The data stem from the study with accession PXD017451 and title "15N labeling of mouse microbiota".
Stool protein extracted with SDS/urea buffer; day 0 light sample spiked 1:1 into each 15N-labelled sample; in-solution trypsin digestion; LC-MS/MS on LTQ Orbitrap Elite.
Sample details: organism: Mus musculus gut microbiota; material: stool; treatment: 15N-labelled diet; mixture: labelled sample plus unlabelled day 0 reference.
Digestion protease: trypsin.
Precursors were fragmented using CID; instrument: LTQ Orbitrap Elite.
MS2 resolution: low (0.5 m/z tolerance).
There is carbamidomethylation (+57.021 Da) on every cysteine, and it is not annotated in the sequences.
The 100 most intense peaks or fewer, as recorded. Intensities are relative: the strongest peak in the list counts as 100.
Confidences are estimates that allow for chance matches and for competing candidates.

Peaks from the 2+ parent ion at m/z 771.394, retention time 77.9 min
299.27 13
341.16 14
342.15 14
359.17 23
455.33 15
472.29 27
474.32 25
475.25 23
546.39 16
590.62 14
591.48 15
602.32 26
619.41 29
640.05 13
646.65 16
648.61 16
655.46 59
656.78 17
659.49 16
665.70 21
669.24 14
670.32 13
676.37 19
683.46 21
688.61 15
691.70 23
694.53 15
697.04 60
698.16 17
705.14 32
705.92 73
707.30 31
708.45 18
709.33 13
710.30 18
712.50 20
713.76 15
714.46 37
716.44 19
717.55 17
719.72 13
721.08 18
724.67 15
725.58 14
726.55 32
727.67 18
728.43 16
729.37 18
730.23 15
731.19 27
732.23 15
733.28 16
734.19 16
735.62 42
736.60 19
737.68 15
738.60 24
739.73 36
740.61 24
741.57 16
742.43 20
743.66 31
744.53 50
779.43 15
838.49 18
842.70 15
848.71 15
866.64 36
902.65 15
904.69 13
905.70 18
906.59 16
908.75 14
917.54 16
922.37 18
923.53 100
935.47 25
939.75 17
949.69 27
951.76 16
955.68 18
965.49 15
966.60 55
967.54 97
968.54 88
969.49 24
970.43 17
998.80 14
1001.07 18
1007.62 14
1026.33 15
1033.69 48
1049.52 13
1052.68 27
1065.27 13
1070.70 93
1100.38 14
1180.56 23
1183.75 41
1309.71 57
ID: NPFLFGSNRFETL
Probability correct: 0.99
Mods: none | Elemental formula: C72H104N18O20 | Monoisotopic mass: 1540.7674 Da | Precursor neutral mass: 1540.773 Da | Cleavage: one end was not made by the enzyme
Fragment matches: 779.43 [y6] | 866.64 [y7] | 923.53 [y8] | 1070.70 [y9] | 1183.75 [y10] | 714.46 [y12^2] | 359.17 [b3] | 472.29 [b4] | 619.41 [b5] | 676.37 [b6] | 1033.69 [b9] | 1309.71 [b11] | 655.46 [b11^2] | 455.33 [b4-NH3] | 602.32 [b5-NH3]